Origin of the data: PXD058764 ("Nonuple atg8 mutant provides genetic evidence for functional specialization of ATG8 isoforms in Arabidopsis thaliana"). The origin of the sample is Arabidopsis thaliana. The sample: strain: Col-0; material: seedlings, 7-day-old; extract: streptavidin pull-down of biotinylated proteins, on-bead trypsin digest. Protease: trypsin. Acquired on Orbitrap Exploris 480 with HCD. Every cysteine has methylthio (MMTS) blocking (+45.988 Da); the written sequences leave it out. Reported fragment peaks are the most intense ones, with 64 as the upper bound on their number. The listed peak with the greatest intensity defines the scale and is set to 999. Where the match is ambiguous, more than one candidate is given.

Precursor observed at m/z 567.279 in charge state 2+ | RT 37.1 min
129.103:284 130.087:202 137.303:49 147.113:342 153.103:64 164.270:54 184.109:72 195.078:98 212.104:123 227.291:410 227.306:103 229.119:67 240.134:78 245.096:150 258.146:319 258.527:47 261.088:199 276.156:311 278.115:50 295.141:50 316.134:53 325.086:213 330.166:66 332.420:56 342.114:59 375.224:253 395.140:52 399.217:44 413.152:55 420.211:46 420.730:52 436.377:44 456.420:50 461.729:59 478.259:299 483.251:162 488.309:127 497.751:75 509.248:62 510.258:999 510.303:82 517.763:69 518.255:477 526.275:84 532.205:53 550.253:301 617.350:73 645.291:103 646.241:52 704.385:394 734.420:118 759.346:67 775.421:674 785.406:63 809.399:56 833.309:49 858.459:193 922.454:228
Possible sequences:
  NPM[Oxidation]ASEIVEK | almost certain, 99%
Modified residues: oxidation on M3
Molecular formula: C47H80N12O18S
Calculated monoisotopic mass: 1132.5434 Da
Share of listed intensity explained: 63%
Stretches of unproven order: none
Annotation:
129.103 284 y(1)-H2O
130.087 202 y(1)-NH3
137.303 49 ?
147.113 342 y(1)
153.103 64 ?
164.270 54 ?
184.109 72 a(2)
195.078 98 b(2)-NH3
212.104 123 b(2)
227.291 410 ?
227.306 103 ?
229.119 67 VE internal
240.134 78 ?
245.096 150 PM[Oxidation] internal
258.146 319 y(2)-H2O
258.527 47 ?
261.088 199 ?
276.156 311 y(2)
278.115 50 ?
295.141 50 b(3)-CH4SO
316.134 53 PM[Oxidation]A internal
325.086 213 ?
330.166 66 SEI internal
332.420 56 ?
342.114 59 b(3)-NH3
375.224 253 y(3)
395.140 52 ?
399.217 44 ?
413.152 55 b(4)-NH3
420.211 46 ?
420.730 52 ?
436.377 44 ?
456.420 50 ?
461.729 59 y(8)^2
478.259 299 y(9)-CH4SO^2
483.251 162 ?
488.309 127 y(4)
497.751 75 ?
509.248 62 ?
510.258 999 y(9)^2
510.303 82 ?
517.763 69 ?
518.255 477 ?
526.275 84 ?
532.205 53 PM[Oxidation]ASE internal
550.253 301 ?
617.350 73 y(5)
645.291 103 PM[Oxidation]ASEI internal
646.241 52 ?
704.385 394 y(6)
734.420 118 ?
759.346 67 ?
775.421 674 y(7)
785.406 63 ?
809.399 56 ?
833.309 49 ?
858.459 193 y(8)-CH4SO
922.454 228 y(8)